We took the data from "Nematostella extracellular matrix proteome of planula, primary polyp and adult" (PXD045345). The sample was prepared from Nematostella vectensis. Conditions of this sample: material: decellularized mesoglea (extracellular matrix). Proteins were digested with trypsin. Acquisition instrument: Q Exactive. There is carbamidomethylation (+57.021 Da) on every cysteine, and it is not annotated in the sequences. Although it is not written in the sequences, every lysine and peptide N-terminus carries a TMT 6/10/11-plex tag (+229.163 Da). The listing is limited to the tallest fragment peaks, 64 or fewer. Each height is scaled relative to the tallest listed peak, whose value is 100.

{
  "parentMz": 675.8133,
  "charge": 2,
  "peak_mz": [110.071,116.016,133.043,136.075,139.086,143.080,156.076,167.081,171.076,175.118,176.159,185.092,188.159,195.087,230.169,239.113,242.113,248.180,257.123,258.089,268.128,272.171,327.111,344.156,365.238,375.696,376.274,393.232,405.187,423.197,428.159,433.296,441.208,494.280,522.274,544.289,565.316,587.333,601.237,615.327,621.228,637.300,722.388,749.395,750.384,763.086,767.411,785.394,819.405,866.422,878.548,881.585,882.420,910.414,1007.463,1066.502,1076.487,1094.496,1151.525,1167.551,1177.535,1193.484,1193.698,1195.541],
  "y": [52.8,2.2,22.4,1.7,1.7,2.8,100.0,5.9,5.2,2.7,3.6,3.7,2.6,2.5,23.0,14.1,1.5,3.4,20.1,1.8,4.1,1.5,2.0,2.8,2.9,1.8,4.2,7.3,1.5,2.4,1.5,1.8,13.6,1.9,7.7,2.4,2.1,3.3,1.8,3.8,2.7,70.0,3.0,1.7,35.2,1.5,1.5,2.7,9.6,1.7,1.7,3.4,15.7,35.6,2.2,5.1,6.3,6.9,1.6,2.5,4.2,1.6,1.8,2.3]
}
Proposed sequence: YEDICPSTH, probability 99%
Molecular formula: C55[13C]4H88N13[15N]O20S | Share of listed intensity explained: 84% | Cleavages seen: 8 of 8 | Taxon: Nematostella vectensis | Measured neutral mass: 1349.612 Da | Termini: one end was not made by the enzyme | Order taken from the database: none
Interpreted peaks: y1 = 156.076, y2 = 257.123, y3 = 344.156, y4 = 441.208, y5 = 601.237, b1 = 393.232, b2 = 522.274, b3 = 637.300, b4 = 750.384, b5 = 910.414, b6 = 1007.463, b7 = 1094.496, b8 = 1195.541, y2-H2O = 239.113, y4-H2O = 423.197, b7-H2O = 1076.487, b8-H2O = 1177.535, a1 = 365.238, a2 = 494.280, a4 = 722.388, a5 = 882.420, a7 = 1066.502, a8 = 1167.551, internal PS-H2O = 167.081, internal PS = 185.092, internal CP = 258.089, immonium H = 110.071, immonium C(cam) = 133.043, immonium Y = 136.075, tag ion = 230.169